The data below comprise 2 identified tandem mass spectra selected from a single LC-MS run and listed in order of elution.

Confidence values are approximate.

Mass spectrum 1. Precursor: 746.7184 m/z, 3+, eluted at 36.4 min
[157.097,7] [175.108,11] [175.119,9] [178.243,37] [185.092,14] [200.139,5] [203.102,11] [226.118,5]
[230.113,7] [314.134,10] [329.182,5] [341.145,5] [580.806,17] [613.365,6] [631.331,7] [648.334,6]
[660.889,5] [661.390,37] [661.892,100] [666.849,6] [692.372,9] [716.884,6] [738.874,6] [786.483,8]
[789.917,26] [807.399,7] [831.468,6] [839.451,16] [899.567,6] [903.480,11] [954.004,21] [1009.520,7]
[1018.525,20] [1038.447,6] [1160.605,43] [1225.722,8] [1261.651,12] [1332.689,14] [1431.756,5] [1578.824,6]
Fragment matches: 175.119 = y1; 692.372 = y5; 1160.605 = y9; 580.806 = y9^2+; 1261.651 = y10; 631.331 = y10^2+; 1332.689 = y11; 666.849 = y11^2+; 1578.824 = y13; 789.917 = y13^2+; 839.451 = y14^2+; 903.480 = y15^2+; 954.004 = y16^2+; 1018.525 = y17^2+; 203.102 = b2; 1431.756 = b13; 1009.520 = y17-18^2+; 185.092 = b2-18; 314.134 = b3-18; 175.108 = a2; 226.118 = internal PQ; 230.113 = internal TQ; 329.182 = internal TQV
Likeliest peptide: TTETQVFVATPQKN(+0.98)FLQER - strong
Mods: deamidation on N14
Precursor mass error: +0.2 ppm
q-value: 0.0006

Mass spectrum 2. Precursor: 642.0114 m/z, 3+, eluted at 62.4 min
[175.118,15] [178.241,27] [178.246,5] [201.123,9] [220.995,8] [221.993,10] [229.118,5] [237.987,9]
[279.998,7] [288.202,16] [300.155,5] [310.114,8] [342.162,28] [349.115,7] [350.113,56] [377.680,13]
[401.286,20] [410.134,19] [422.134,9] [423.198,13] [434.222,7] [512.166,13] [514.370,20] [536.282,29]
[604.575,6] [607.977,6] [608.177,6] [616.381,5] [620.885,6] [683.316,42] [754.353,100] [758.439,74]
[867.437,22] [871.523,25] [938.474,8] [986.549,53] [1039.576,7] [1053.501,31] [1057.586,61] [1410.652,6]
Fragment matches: 175.118 = y1; 288.202 = y2; 401.286 = y3; 514.370 = y4; 758.439 = y6; 871.523 = y7; 986.549 = y8; 1057.586 = y9; 310.114 = b2; 423.198 = b3; 536.282 = b4; 683.316 = b5; 342.162 = b5^2+; 754.353 = b6; 377.680 = b6^2+; 867.437 = b7; 434.222 = b7^2+; 938.474 = b8; 1053.501 = b9; 1410.652 = b12; 1039.576 = y9-18; 201.123 = internal DL-28; 229.118 = internal DL; 300.155 = internal LAD
Likeliest peptide: (+43.01)-EHLLM(+15.99)ALADLDELLIR - strong
Mods: carbamylation on the N-terminus and oxidation on M5
Precursor mass error: -0.6 ppm
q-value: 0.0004

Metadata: The sample was taken from Homo sapiens. The study asks whether post-translational modifications of soluble and aggregated tau distinguish Alzheimer's disease, 4R-tauopathies and 3R-tauopathies. Post mortem cortex from Alzheimer's disease, corticobasal degeneration, Pick's disease, frontotemporal lobar degeneration and non-demented control donors was split into sarkosyl-soluble and sarkosyl-insoluble fractions. These were analysed by untargeted and targeted LC-MS/MS. Conditions of this sample: material: post mortem brain cortex. Proteins were cut into peptides with trypsin. The peptide ions were fragmented by HCD; the mass spectrometer was Orbitrap Fusion Lumos.